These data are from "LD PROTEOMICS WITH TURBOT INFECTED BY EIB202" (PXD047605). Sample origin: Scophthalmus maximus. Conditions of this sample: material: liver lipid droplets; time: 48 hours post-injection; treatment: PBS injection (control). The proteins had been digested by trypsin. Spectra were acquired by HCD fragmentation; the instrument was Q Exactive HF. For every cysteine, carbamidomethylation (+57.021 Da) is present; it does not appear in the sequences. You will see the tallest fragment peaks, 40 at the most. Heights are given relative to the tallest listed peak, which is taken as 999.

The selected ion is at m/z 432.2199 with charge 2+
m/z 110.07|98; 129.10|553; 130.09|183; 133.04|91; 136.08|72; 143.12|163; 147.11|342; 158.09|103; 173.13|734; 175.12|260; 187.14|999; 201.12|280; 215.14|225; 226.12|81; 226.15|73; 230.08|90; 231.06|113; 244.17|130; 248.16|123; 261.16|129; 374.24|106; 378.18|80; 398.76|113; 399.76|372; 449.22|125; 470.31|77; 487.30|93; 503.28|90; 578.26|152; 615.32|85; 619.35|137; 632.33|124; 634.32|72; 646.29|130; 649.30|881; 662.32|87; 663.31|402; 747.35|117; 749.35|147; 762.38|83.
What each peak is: y1+ 147.11 | y3+ 378.18 | y4+ 449.22 | y5+ 578.26 | y6+ 649.30 | y7+ 762.38 | b2+ 215.14 | b6+ 646.29 | y1-H2O+ 129.10 | y1-NH3+ 130.09 | y2-NH3+ 201.12 | a2+ 187.14 | C(cam) immonium 133.04
ID: TLAEACAK
Posterior probability: 0.99
Next best: none
Modified residues: only the fixed ones | Elemental formula: C35H62N10O13S | Precursor error: +3.9 ppm | Explained intensity: 50% | Precursor neutral mass: 862.425 Da